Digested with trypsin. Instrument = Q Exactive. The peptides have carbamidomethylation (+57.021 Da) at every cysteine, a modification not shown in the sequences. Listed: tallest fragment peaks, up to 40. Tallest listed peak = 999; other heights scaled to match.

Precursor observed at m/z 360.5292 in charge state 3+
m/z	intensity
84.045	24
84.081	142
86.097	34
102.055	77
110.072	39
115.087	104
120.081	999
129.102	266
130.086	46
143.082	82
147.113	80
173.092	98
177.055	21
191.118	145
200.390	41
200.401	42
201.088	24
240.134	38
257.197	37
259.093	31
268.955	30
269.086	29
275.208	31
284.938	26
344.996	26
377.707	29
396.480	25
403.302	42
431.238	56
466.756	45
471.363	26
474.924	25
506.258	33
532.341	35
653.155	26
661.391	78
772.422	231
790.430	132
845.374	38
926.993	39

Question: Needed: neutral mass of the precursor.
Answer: 1078.566 Da, from (m/z − 1.00728) × 3.

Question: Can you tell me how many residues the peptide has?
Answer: 9 residues long.

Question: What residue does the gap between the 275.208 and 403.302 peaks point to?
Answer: Subtraction gives 128.094, which matches the residue mass of lysine (K) (128.095).

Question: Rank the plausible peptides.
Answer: FAAEEEKKK
Confidence: very high, 99%

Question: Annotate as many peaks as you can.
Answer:
  147.11 y1
  275.21 y2
  403.30 y3
  532.34 y4
  661.39 y5
  790.43 y6
  431.24 y7++
  466.76 y8++
  129.10 y1-H2O
  130.09 y1-NH3
  257.20 y2-H2O
  772.42 y6-H2O
  191.12 a2
  115.09 internal-AA-CO
  143.08 internal-AA
  173.09 internal-AE-CO
  201.09 internal-AE
  259.09 internal-EE
  84.05 imm. E-H2O
  84.08 imm. K-NH3
  102.06 imm. E
  120.08 imm. F

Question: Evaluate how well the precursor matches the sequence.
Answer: The m/z should be 360.5292 in theory, so the error is -0.1 ppm.

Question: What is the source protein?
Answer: ATPase (FUT82_06450, A0A0B7GTE2, Treponema phagedenis), residues 36 to 44.